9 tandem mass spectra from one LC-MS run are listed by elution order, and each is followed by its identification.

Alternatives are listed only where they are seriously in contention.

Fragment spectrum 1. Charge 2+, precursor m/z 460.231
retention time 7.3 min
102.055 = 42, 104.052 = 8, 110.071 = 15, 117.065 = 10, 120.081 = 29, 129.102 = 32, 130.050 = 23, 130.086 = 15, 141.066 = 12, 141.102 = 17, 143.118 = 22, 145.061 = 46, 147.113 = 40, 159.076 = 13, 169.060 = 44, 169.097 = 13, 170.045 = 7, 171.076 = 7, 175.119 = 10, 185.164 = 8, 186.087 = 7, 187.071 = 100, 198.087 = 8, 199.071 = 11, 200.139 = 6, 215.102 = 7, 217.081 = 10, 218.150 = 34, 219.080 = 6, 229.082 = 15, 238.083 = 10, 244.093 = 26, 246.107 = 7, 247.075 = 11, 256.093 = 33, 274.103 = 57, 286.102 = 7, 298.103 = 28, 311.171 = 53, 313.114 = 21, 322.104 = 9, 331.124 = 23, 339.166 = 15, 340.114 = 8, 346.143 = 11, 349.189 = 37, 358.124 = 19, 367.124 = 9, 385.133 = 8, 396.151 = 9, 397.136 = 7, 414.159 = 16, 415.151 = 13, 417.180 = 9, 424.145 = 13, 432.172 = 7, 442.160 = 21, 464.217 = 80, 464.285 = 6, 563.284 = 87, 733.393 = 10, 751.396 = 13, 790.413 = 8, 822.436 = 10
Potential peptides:
1. EGGLVDMAK (confidence 99%)
Matched intensity: 49% | Cleavages seen: 8 of 8 | Observed mass: 918.447 Da
Peaks accounted for:
| m/z | ion |
|---|---|
| 102.055 | a1 |
| 104.052 | Imm-M |
| 129.102 | y1-H2O |
| 130.086 | y1-NH3 |
| 147.113 | y1 |
| 159.076 | a2 |
| 169.060 | b2-H2O |
| 187.071 | b2 |
| 200.139 | y2-H2O |
| 215.102 | int VD |
| 218.150 | y2 |
| 219.080 | int DM-CO |
| 244.093 | b3 |
| 247.075 | int DM |
| 339.166 | b4-H2O |
| 346.143 | int VDM |
| 349.189 | y3 |
| 417.180 | int VDMA |
| 464.217 | y4 |
| 563.284 | y5 |
| 733.393 | y7 |
| 790.413 | y8 |

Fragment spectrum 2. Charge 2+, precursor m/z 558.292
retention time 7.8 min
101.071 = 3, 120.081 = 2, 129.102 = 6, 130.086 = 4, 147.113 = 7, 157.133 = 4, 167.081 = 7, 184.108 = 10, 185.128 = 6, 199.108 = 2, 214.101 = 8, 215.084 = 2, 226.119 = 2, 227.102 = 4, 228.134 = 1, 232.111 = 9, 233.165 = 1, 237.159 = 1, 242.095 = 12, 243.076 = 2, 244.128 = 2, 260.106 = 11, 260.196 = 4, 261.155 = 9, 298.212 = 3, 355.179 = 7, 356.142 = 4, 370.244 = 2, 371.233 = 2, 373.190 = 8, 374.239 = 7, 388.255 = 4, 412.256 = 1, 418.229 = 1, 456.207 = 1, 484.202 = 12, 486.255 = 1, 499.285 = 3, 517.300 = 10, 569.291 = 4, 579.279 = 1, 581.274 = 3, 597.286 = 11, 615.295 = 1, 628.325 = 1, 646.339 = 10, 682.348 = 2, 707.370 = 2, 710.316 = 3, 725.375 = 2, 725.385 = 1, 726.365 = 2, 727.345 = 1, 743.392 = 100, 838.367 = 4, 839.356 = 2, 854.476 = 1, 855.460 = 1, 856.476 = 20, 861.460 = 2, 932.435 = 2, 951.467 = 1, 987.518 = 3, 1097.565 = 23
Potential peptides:
1. QMLPEEQLK (confidence 99%)
Matched intensity: 69% | Cleavages seen: 8 of 8 | Observed mass: 1114.569 Da
Peaks accounted for:
| m/z | ion |
|---|---|
| 101.071 | a1 |
| 129.102 | y1-H2O |
| 130.086 | y1-NH3 |
| 147.113 | y1 |
| 199.108 | int PE-CO |
| 227.102 | int PE |
| 232.111 | a2 |
| 242.095 | b2-H2O |
| 243.076 | b2-NH3 |
| 260.106 | b2 |
| 260.196 | y2 |
| 355.179 | b3-H2O |
| 370.244 | y3-H2O |
| 371.233 | y3-NH3 |
| 373.190 | b3 |
| 388.255 | y3 |
| 484.202 | int PEEQ |
| 499.285 | y4-H2O |
| 517.300 | y4 |
| 581.274 | b5-H2O |
| 597.286 | int PEEQL |
| 628.325 | y5-H2O |
| 646.339 | y5 |
| 710.316 | b6-H2O |
| 725.385 | y6-H2O |
| 726.365 | y6-NH3 |
| 743.392 | y6 |
| 839.356 | b7-NH3 |
| 856.476 | y7 |
| 951.467 | b8-H2O |
| 987.518 | y8 |

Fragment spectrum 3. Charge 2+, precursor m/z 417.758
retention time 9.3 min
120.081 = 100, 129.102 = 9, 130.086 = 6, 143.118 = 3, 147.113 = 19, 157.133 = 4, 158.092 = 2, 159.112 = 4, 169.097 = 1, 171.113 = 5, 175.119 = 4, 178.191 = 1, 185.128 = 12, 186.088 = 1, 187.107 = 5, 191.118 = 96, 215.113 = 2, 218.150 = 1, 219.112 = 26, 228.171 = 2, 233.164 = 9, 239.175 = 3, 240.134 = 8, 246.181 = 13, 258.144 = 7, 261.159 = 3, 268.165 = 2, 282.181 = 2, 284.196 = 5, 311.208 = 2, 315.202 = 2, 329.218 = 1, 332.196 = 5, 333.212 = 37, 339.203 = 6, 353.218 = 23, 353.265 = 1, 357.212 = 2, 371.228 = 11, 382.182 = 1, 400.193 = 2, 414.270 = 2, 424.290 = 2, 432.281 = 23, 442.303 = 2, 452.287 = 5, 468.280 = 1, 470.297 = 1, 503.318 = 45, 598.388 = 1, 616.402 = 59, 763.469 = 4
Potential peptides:
1. AFLAVSVK (confidence 99%)
Matched intensity: 89% | Cleavages seen: 7 of 7 | Observed mass: 833.501 Da
Peaks accounted for:
| m/z | ion |
|---|---|
| 120.081 | Imm-F |
| 129.102 | y1-H2O |
| 130.086 | y1-NH3 |
| 143.118 | int AV-CO |
| 147.113 | y1 |
| 157.133 | int LA-CO |
| 159.112 | int VS-CO |
| 169.097 | int VS-H2O |
| 171.113 | int AV |
| 185.128 | int LA |
| 187.107 | int VS |
| 191.118 | a2 |
| 219.112 | b2 |
| 228.171 | y2-H2O |
| 233.164 | int FL-CO |
| 240.134 | int AVS-H2O |
| 246.181 | y2 |
| 258.144 | int AVS |
| 261.159 | int FL |
| 284.196 | int LAV |
| 315.202 | y3-H2O |
| 332.196 | b3 |
| 333.212 | y3 |
| 357.212 | int AVSV |
| 371.228 | int LAVS |
| 414.270 | y4-H2O |
| 432.281 | y4 |
| 503.318 | y5 |
| 598.388 | y6-H2O |
| 616.402 | y6 |
| 763.469 | y7 |

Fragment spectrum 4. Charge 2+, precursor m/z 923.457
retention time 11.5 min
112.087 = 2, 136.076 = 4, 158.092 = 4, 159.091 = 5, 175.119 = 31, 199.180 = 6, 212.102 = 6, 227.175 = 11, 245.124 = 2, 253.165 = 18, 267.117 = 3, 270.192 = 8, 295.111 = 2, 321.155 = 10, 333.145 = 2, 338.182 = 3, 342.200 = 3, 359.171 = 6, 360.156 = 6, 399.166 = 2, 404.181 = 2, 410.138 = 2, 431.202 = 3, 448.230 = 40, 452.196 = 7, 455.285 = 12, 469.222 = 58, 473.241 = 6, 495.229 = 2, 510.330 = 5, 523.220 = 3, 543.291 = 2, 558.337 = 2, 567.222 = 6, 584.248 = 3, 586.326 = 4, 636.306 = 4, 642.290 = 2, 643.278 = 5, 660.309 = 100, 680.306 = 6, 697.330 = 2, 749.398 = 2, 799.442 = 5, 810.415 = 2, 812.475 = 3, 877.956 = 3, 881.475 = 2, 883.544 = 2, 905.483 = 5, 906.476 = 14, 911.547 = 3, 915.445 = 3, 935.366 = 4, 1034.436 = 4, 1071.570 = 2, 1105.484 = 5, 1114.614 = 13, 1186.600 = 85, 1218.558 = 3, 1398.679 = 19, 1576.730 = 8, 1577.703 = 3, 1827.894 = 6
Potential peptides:
1. LRPNFLAVC(+57.02)DPDWSR (confidence 99%)
Matched intensity: 62% | Cleavages seen: 9 of 14 | Observed mass: 1844.899 Da
Peaks accounted for:
| m/z | ion |
|---|---|
| 112.087 | Imm-R-NH3 |
| 158.092 | y1-NH3 |
| 159.091 | Imm-W |
| 175.119 | y1 |
| 212.102 | int PN |
| 245.124 | y2-NH3 |
| 253.165 | b2-NH3 |
| 270.192 | b2 |
| 359.171 | int PNF |
| 399.166 | int PDW |
| 431.202 | y3-NH3 |
| 448.230 | y3 |
| 543.291 | int PNFLA |
| 642.290 | y5-H2O |
| 643.278 | y5-NH3 |
| 660.309 | y5 |
| 812.475 | b7 |
| 883.544 | a8 |
| 911.547 | b8 |
| 935.366 | y7 |
| 1034.436 | y8 |
| 1071.570 | b9 |
| 1105.484 | y9 |
| 1186.600 | b10 |
| 1218.558 | y10 |
| 1398.679 | b12 |
| 1576.730 | y13 |

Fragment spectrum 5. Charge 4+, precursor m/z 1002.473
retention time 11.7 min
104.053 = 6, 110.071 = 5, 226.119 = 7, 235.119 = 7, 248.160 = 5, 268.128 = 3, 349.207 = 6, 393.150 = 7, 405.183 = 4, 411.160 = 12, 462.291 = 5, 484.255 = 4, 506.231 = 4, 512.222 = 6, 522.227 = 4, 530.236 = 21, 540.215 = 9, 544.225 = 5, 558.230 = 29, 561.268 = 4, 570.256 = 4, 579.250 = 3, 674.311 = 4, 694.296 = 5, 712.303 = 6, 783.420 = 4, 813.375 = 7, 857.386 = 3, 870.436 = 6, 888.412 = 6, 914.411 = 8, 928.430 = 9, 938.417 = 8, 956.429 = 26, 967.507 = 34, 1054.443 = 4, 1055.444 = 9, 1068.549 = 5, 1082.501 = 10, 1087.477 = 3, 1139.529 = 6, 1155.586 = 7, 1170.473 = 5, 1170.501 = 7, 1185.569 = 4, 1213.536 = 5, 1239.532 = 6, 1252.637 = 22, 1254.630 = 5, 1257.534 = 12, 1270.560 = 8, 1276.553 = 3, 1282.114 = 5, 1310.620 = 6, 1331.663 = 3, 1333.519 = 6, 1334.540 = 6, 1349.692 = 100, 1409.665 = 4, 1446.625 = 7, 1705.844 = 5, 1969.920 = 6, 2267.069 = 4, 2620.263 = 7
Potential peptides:
1. EGSHFPGPFMTSIGPAESHPHTPQMPPSTPSSSFLTTK (confidence 90%)
Matched intensity: 67% | Cleavages seen: 15 of 37 | Observed mass: 4005.863 Da
Peaks accounted for:
| m/z | ion |
|---|---|
| 104.053 | Imm-M |
| 110.071 | Imm-H |
| 226.119 | int PQ |
| 235.119 | int HP |
| 248.160 | y2 |
| 349.207 | y3 |
| 393.150 | b4-H2O |
| 405.183 | b8++ |
| 411.160 | b4 |
| 462.291 | y4 |
| 484.255 | y9++ |
| 522.227 | int PAESH |
| 530.236 | a5 |
| 540.215 | b5-H2O |
| 558.230 | b5 |
| 694.296 | b7-H2O |
| 712.303 | b7 |
| 783.420 | y7 |
| 928.430 | a9 |
| 938.417 | b9-H2O |
| 956.429 | b9 |
| 967.507 | y9 |
| 1068.549 | y10 |
| 1155.586 | y11 |
| 1170.501 | b11-H2O |
| 1252.637 | y12 |
| 1257.534 | b12-H2O |
| 1349.692 | y13 |
| 1705.844 | y16 |

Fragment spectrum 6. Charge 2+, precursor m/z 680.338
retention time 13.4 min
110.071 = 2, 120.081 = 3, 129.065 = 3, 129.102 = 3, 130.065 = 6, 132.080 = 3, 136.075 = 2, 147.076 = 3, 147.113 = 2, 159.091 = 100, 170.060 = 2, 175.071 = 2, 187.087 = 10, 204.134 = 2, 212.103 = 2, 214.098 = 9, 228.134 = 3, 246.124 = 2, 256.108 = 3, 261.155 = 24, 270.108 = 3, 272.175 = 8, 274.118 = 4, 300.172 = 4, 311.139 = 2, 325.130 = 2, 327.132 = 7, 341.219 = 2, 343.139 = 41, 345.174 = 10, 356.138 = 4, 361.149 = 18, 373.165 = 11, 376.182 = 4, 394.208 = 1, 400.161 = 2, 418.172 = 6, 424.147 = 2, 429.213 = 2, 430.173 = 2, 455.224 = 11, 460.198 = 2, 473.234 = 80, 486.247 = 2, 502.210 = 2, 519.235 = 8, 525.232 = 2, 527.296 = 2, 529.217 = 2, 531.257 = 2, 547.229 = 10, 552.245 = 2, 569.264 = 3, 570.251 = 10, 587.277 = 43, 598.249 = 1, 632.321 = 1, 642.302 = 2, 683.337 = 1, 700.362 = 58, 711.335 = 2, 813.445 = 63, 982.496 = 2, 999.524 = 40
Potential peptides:
1. SSWWIINPDGGK (confidence 99%)
Matched intensity: 87% | Cleavages seen: 10 of 11 | Observed mass: 1358.661 Da
Peaks accounted for:
| m/z | ion |
|---|---|
| 129.102 | y1-H2O |
| 147.076 | a2 |
| 147.113 | y1 |
| 159.091 | Imm-W |
| 175.071 | b2 |
| 204.134 | y2 |
| 212.103 | int NP |
| 228.134 | int IN |
| 246.124 | int SW-CO |
| 256.108 | int SW-H2O |
| 261.155 | y3 |
| 270.108 | int PDG |
| 272.175 | int WI-CO |
| 274.118 | int SW |
| 300.172 | int WI |
| 327.132 | int NPD |
| 341.219 | int IIN |
| 343.139 | b3-H2O |
| 361.149 | b3 |
| 373.165 | int WW |
| 376.182 | y4 |
| 455.224 | y5-H2O |
| 460.198 | int SWW |
| 473.234 | y5 |
| 486.247 | int WWI |
| 519.235 | a4 |
| 527.296 | int WIIN |
| 529.217 | b4-H2O |
| 547.229 | b4 |
| 569.264 | y6-H2O |
| 570.251 | y6-NH3 |
| 587.277 | y6 |
| 642.302 | b5-H2O |
| 683.337 | y7-NH3 |
| 700.362 | y7 |
| 813.445 | y8 |
| 982.496 | y9-NH3 |
| 999.524 | y9 |

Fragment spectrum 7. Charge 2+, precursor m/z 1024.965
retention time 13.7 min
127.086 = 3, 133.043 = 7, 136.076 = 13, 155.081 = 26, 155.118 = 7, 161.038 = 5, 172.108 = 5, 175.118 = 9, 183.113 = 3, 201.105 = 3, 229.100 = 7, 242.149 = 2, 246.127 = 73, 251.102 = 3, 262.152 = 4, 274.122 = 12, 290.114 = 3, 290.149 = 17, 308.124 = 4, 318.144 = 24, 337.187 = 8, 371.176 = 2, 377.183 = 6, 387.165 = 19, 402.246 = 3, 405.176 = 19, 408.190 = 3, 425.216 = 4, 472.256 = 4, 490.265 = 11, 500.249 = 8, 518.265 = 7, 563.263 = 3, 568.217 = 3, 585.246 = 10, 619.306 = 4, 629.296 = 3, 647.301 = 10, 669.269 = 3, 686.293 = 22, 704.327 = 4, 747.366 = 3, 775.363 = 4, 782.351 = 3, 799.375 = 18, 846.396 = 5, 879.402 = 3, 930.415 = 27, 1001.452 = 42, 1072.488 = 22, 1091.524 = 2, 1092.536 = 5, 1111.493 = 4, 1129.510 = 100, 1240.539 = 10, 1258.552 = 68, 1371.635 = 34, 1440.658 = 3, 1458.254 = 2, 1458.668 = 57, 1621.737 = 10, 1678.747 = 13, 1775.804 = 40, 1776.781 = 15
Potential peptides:
1. C(+57.02)LPGYSLEGAAMLTC(+57.02)YSR (confidence 99%)
Matched intensity: 81% | Cleavages seen: 16 of 17 | Observed mass: 2047.915 Da
Peaks accounted for:
| m/z | ion |
|---|---|
| 127.086 | int PG-CO |
| 133.043 | a1 |
| 136.076 | Imm-Y |
| 155.081 | int PG |
| 175.118 | y1 |
| 246.127 | a2 |
| 251.102 | int YS |
| 262.152 | y2 |
| 274.122 | b2 |
| 290.114 | int GYS-H2O |
| 308.124 | int GYS |
| 318.144 | int PGY |
| 371.176 | b3 |
| 405.176 | int PGYS |
| 408.190 | y3-NH3 |
| 425.216 | y3 |
| 568.217 | y4-NH3 |
| 585.246 | y4 |
| 647.301 | int PGYSLE |
| 669.269 | y5-NH3 |
| 686.293 | y5 |
| 782.351 | y6-NH3 |
| 799.375 | y6 |
| 879.402 | y16-H2O++ |
| 930.415 | y7 |
| 1001.452 | y8 |
| 1072.488 | y9 |
| 1111.493 | y10-H2O |
| 1129.510 | y10 |
| 1240.539 | y11-H2O |
| 1258.552 | y11 |
| 1371.635 | y12 |
| 1440.658 | y13-H2O |
| 1458.668 | y13 |
| 1621.737 | y14 |
| 1678.747 | y15 |
| 1775.804 | y16 |

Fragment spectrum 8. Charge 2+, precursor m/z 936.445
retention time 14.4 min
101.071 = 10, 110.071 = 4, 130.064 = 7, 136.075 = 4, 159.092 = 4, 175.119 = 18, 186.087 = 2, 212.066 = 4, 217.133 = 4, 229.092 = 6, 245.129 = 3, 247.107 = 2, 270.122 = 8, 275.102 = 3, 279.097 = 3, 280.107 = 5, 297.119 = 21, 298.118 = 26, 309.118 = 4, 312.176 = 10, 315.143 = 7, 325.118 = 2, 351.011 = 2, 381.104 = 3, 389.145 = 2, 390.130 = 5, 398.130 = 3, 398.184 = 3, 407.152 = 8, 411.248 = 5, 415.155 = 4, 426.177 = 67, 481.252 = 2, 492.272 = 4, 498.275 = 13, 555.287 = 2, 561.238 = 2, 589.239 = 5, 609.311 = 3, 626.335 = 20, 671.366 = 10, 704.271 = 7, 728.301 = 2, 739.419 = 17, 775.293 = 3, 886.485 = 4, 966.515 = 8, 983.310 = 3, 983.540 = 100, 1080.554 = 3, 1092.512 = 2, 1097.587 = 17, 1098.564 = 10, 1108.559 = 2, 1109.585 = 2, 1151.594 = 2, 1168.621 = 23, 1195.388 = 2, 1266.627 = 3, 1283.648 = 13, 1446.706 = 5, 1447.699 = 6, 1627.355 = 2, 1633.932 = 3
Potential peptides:
1. (-17.03)-QWQYDANPFLQSVHR (confidence 99%)
Matched intensity: 80% | Cleavages seen: 13 of 14 | Observed mass: 1870.875 Da
Peaks accounted for:
| m/z | ion |
|---|---|
| 101.071 | Imm-Q |
| 110.071 | Imm-H |
| 136.075 | Imm-Y |
| 159.092 | Imm-W |
| 175.119 | y1 |
| 186.087 | int AN |
| 217.133 | int PF-CO |
| 245.129 | int PF |
| 270.122 | a2 |
| 279.097 | int YD |
| 280.107 | b2-H2O |
| 298.118 | b2 |
| 312.176 | y2 |
| 315.143 | int WQ |
| 398.184 | a3 |
| 407.152 | int QYD |
| 411.248 | y3 |
| 426.177 | b3 |
| 481.252 | y4-NH3 |
| 492.272 | y8++ |
| 498.275 | y4 |
| 589.239 | b4 |
| 609.311 | y5-NH3 |
| 626.335 | y5 |
| 704.271 | b5 |
| 739.419 | y6 |
| 886.485 | y7 |
| 966.515 | y8-NH3 |
| 983.540 | y8 |
| 1080.554 | y9-NH3 |
| 1097.587 | y9 |
| 1151.594 | y10-NH3 |
| 1168.621 | y10 |
| 1266.627 | y11-NH3 |
| 1283.648 | y11 |
| 1446.706 | y12 |
| 1447.699 | y12 isotope |

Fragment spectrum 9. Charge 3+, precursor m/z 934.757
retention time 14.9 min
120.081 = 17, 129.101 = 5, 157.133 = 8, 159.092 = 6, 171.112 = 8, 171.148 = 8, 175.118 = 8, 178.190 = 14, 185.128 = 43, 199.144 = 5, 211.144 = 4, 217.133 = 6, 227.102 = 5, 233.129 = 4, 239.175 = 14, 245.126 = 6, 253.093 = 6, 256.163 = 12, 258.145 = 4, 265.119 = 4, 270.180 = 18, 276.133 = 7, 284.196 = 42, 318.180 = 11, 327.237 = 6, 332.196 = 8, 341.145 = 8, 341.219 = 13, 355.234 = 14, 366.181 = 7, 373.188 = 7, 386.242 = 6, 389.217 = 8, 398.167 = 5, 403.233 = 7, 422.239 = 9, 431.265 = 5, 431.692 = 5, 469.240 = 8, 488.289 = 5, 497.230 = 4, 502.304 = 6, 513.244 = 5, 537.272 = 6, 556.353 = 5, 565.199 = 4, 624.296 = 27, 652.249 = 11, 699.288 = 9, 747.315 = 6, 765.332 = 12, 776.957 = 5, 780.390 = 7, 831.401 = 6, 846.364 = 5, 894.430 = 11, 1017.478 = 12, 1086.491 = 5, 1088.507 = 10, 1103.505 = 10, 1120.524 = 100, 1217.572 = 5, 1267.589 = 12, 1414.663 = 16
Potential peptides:
1. DHHDFLPYSTEPFQAWTGFYTSR (confidence 90%)
Matched intensity: 15% | Cleavages seen: 8 of 22 | Observed mass: 2801.249 Da
Peaks accounted for:
| m/z | ion |
|---|---|
| 120.081 | Imm-F |
| 159.092 | Imm-W |
| 175.118 | y1 |
| 245.126 | y2-NH3 |
| 253.093 | b2 |
| 431.692 | b7++ |
| 652.249 | b5 |
| 747.315 | b6-H2O |
| 765.332 | b6 |
| 831.401 | y7 |
| 1017.478 | y8 |
| 1088.507 | y9 |

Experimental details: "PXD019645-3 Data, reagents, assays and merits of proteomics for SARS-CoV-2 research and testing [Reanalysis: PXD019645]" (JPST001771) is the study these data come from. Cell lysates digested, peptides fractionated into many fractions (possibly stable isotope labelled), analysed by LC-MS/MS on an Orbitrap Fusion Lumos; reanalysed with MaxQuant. Conditions of this sample: material: cells. Protease used: trypsin. Tandem mass spectra were obtained on Orbitrap Fusion Lumos.